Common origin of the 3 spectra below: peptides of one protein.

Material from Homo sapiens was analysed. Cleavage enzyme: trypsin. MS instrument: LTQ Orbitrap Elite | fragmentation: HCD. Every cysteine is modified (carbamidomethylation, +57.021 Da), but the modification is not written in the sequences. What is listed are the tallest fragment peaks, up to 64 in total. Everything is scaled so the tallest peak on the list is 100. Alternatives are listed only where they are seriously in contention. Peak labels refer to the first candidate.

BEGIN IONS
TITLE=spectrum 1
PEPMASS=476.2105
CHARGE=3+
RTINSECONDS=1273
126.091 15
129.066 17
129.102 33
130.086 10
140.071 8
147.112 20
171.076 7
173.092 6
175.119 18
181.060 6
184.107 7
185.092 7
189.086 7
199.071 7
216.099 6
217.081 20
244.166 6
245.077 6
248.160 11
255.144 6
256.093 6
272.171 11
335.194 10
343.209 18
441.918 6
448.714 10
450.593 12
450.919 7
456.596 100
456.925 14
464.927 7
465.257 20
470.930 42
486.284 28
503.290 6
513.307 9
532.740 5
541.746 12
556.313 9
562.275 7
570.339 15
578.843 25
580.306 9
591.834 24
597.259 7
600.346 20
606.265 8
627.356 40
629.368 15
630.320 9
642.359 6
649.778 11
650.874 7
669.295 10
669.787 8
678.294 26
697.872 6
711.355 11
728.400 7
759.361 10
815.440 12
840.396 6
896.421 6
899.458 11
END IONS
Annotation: y1-H2O (129.102), y13^2 (678.294), y1 (147.112), b2 (129.066), y10^2 (541.746), y2 (248.160), y12^2 (649.778), y8^2 (448.714), y3 (335.194), y7 (759.361), y13-H2O^2 (669.295), y1-NH3 (130.086), y6 (630.320), y13-NH3^2 (669.787), y11^2 (606.265), y11-H2O^2 (597.259), b3 (216.099), y8 (896.421), y10-H2O^2 (532.740)
Possible identities:
  AGSEADHEGTHSTK [confident]

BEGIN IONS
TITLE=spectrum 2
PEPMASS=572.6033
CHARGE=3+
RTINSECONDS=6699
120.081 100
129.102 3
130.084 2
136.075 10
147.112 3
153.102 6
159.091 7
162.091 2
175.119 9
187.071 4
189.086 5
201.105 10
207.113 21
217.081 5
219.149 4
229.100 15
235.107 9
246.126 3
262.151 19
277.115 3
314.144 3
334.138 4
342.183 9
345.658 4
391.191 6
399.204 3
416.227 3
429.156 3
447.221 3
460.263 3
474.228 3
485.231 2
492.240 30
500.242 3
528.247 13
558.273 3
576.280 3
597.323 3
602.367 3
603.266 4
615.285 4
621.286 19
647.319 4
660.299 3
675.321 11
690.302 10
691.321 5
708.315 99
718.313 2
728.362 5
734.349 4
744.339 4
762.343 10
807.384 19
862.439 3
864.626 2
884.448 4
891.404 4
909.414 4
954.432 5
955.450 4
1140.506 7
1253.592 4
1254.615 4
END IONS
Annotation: F immonium (120.081), y6 (708.315), y4 (492.240), a2 (207.113), y5 (621.286), y7 (807.384), y2 (262.151), internal PM (229.100), internal PMLGE (528.247), b7 (762.343), internal PM-CO (201.105), y6-H2O (690.302), b2 (235.107), y1 (175.119), internal PML (342.183), y10 (1140.506), y3 (391.191), internal SE (217.081), internal SE-CO (189.086), internal GE (187.071), y11 (1253.592), b8-H2O (891.404), internal GEF (334.138), b7-H2O (744.339), b6-H2O (615.285), a7 (734.349), y6-H2O^2 (345.658), b8 (909.414), y5-H2O (603.266), internal LGEF (447.221), y4-H2O (474.228), b5 (576.280), internal PMLG (399.204), internal EF (277.115), b5-H2O (558.273), b3-H2O (314.144)
Possible identities:
  FSPMLGEFVSETESR [confident]

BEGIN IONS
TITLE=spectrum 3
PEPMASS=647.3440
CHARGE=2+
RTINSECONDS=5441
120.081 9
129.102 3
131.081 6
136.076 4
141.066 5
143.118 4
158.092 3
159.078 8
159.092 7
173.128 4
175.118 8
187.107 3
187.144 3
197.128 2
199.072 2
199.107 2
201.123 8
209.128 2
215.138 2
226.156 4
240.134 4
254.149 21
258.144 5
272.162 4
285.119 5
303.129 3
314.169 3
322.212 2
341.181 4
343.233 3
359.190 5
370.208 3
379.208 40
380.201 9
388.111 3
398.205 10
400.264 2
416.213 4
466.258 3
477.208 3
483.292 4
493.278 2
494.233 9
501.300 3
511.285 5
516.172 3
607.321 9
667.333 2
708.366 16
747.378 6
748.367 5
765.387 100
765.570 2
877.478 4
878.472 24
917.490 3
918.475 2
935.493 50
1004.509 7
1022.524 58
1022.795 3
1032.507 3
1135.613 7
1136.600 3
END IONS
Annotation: y7 (765.387), y10 (1022.524), y9 (935.493), y3 (379.208), y8 (878.472), b3-H2O (254.149), y6 (708.366), b5-H2O (398.205), y5 (607.321), y4 (494.233), F immonium (120.081), y1 (175.118), internal LS (201.123), b2 (159.078), y11 (1135.613), y10-H2O (1004.509), y7-H2O (747.378), a2 (131.081), internal LSG (258.144), b2-H2O (141.066), b6-H2O (511.285), b4 (359.190), y7-NH3 (748.367), b4-H2O (341.181), internal LSG-H2O (240.134), b3 (272.162), b5 (416.213), internal LS-CO (173.128), y9-H2O (917.490), internal TL-CO (187.144), y1-NH3 (158.092), y4-NH3 (477.208), y9-NH3 (918.475), internal TL-H2O (197.128), internal TL (215.138)
Possible identities:
  GTLSGIGTLDGFR [confident]

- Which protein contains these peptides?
  Fibrinogen alpha chain (FGA, P02671).

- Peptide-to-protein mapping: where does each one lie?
  GTLSGIGTLDGFR (498-510), FSPMLGEFVSETESR (533-547), AGSEADHEGTHSTK (607-620).

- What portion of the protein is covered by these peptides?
  A total of 42 of 866 residues (5%).